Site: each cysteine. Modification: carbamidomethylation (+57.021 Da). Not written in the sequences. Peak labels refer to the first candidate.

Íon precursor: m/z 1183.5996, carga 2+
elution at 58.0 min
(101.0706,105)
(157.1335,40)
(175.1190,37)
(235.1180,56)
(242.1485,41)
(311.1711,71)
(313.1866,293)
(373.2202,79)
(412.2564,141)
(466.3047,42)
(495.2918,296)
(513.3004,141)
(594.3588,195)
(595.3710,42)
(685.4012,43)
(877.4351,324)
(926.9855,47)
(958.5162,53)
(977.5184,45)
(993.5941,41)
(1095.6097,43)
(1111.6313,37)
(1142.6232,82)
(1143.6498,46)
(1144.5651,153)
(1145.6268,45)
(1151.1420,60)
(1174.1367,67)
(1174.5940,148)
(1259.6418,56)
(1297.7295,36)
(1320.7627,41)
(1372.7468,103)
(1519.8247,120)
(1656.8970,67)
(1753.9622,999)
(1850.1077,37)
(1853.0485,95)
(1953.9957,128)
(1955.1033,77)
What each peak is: y1 +R = 175.1190; y3 +PT = 373.2202; y6 +ALQ = 685.4012; y10 = 1144.5651; y15 2+ = 877.4351; y16 2+ +V = 926.9855; y17 +T = 1953.9957; b3 +ALQ = 313.1866; b4 +V = 412.2564; b5 +T = 513.3004; b5-H2O = 495.2918; b6-H2O = 594.3588; a2 = 157.1335; parent-NH3 2+ = 1174.5940; internal PH = 235.1180; internal LQ = 242.1485; Imm-Q = 101.0706
Proposed sequence: ALQVTVPHFLDWSGEALQPTR selected as M+1 [strong, 90%]
PTMs: none; Chemical formula: C108H165N29O31; Calculated monoisotopic mass: 2364.2226 Da; Explained intensity: 50%; Backbone bonds with an ion: 8 of 20; Species: Homo sapiens; Precursor neutral mass: 2365.185 Da (M+1 peak); Residues whose order the peaks leave open: A1-Q3, P7-D11, W12-E15, A16-Q18, P19-T20

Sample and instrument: The sample originates from Homo sapiens. Enzyme used for proteolysis: trypsin. Frag. method: HCD.